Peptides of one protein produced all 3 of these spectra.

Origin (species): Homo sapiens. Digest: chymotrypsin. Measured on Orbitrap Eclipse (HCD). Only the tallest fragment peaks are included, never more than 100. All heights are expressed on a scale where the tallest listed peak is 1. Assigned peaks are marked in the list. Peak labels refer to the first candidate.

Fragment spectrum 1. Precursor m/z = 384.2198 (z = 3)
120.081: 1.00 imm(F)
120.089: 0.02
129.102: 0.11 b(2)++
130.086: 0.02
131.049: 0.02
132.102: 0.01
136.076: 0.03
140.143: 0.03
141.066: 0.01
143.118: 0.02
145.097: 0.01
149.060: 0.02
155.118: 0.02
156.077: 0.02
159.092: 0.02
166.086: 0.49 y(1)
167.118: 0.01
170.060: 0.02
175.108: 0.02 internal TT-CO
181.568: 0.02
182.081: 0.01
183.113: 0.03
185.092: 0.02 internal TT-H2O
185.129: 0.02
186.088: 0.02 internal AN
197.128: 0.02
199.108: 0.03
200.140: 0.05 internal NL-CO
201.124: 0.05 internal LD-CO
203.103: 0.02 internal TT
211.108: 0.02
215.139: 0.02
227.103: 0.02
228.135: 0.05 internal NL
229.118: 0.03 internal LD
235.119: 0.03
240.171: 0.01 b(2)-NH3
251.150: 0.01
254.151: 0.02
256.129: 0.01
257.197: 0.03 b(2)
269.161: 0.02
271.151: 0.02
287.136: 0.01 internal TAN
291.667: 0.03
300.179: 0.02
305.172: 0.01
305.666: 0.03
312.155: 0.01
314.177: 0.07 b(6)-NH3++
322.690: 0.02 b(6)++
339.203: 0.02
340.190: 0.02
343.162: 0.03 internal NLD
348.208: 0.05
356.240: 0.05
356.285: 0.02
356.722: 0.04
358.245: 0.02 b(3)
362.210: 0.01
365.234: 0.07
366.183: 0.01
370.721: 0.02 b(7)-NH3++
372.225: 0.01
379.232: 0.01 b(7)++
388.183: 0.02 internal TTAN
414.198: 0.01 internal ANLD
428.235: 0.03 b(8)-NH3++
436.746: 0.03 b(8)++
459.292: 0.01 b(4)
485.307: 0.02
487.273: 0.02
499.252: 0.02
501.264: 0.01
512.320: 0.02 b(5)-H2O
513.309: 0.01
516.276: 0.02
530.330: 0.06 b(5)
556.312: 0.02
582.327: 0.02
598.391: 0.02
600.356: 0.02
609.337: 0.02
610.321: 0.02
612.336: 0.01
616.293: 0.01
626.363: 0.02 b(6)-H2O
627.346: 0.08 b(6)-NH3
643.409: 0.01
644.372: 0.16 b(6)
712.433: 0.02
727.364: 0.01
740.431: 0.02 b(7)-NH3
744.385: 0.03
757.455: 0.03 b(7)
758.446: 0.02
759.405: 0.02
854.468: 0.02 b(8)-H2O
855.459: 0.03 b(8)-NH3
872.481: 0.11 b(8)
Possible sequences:
1) KKTTANLDLF, 99%

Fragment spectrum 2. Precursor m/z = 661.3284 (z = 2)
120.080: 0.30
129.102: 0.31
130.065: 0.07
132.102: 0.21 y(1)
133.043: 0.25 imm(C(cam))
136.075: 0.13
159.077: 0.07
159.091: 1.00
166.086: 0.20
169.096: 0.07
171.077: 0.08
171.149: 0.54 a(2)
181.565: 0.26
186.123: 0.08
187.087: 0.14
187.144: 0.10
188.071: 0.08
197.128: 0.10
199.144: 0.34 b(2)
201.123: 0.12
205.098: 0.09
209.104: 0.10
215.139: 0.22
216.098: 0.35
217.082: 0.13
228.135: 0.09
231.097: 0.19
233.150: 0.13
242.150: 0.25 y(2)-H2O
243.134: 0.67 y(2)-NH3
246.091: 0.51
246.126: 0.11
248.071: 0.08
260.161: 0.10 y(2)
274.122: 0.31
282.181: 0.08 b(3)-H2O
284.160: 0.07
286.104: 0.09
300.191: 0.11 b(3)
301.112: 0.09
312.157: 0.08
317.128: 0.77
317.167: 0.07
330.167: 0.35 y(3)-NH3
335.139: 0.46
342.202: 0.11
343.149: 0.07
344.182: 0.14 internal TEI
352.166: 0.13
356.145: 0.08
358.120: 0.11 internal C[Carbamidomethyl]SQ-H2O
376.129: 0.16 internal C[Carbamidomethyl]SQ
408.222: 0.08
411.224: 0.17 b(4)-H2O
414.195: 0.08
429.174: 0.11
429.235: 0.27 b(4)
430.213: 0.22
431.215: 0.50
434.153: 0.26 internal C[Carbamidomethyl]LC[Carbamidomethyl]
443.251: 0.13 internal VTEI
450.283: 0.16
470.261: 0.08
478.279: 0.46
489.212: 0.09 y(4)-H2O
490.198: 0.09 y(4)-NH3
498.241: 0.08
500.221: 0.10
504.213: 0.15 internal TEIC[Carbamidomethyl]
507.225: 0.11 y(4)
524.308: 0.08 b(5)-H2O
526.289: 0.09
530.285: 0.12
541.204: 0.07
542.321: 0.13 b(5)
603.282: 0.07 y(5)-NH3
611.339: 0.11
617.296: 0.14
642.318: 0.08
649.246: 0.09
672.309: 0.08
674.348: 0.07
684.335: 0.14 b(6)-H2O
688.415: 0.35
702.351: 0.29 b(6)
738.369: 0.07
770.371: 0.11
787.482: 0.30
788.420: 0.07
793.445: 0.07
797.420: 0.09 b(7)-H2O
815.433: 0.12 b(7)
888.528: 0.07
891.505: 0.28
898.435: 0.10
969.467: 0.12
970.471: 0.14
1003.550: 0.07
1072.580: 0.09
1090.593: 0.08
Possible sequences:
1) VVTEIC[Carbamidomethyl]LC[Carbamidomethyl]SQL, 99%

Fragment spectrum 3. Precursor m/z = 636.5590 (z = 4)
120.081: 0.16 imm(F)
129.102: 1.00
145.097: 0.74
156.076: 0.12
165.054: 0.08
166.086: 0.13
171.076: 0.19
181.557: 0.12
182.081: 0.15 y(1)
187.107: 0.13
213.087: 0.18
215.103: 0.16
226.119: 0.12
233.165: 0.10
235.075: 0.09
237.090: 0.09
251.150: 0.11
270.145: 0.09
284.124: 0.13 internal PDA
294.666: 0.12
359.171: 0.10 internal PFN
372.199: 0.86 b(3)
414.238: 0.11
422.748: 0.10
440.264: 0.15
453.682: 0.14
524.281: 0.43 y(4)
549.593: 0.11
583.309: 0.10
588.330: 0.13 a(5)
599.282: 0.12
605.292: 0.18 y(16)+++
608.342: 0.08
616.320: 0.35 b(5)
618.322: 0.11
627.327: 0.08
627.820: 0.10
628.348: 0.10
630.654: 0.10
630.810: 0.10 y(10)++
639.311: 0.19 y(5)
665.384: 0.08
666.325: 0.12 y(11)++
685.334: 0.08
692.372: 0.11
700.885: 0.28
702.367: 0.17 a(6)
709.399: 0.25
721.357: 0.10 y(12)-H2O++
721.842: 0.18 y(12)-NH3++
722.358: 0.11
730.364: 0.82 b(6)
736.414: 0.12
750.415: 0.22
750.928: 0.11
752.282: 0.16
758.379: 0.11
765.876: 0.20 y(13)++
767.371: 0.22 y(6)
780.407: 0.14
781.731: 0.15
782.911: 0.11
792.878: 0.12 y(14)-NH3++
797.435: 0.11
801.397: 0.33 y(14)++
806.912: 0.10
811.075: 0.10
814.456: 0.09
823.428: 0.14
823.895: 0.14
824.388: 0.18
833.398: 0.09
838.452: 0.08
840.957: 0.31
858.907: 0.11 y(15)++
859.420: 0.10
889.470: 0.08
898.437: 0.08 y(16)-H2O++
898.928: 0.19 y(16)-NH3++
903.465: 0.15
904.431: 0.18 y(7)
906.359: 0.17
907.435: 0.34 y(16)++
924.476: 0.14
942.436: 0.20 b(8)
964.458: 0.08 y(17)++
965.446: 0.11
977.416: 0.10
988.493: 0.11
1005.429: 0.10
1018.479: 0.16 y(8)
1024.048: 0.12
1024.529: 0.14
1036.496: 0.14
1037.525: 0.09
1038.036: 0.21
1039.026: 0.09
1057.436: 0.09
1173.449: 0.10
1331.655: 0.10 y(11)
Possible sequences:
1) RSQPFNPDAAQANKNHQDVRSY, 99%

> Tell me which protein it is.
Rap guanine nucleotide exchange factor 4 (RAPGEF4, Q8WZA2).

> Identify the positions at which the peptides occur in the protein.
KKTTANLDLF (807-816), VVTEICLCSQL (827-837), RSQPFNPDAAQANKNHQDVRSY (965-986).

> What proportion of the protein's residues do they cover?
Coverage by residue: 43 of 1011 (4%).